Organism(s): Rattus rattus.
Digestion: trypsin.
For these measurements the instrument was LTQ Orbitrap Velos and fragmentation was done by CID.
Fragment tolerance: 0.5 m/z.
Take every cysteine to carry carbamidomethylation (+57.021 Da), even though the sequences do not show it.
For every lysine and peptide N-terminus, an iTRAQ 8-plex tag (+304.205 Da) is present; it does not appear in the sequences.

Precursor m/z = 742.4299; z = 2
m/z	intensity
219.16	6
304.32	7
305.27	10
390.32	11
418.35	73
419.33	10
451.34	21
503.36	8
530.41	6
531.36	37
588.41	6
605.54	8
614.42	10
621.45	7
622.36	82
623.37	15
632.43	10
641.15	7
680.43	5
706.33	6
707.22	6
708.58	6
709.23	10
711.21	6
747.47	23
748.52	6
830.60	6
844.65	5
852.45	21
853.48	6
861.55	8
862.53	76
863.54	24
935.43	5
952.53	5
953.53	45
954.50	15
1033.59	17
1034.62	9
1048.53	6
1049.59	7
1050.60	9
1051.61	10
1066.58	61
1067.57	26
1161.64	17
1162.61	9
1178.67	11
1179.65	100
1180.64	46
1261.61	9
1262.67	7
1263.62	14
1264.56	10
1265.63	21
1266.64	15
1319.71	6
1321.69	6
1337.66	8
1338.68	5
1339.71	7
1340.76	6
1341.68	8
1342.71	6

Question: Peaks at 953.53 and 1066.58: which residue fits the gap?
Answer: For a gap of 113.05, the match is leucine or isoleucine (L/I), with residue mass 113.08.

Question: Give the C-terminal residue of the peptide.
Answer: K = lysine.

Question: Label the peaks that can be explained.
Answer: a_1 at 390.32, b_1 at 418.35, b_1 13C at 419.33, y_1 at 451.34, a_2 at 503.36, b_2 at 531.36, b_3-H2O at 614.42, y_3 at 622.36, y_3 13C at 623.37, b_3 at 632.43, b_4 at 747.47, b_4 13C at 748.52, y_5 at 852.45, y_5 13C at 853.48, b_5 at 862.53, b_5 13C at 863.54, y_6-H2O at 935.43, y_6 at 953.53, y_6 13C at 954.50, b_7 at 1033.59, b_7 13C at 1034.62, y_7-H2O at 1048.53, y_7-NH3 at 1049.59, y_7 at 1066.58, y_7 13C at 1067.57

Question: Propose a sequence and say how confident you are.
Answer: LLTDDGNK, 0.99

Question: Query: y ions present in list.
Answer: y1, y3, y5, y6 and y7.

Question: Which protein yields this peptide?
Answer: 26S proteasome non-ATPase regulatory subunit 2 (Psmd2, Q4FZT9, Rattus norvegicus), residues 390 to 397.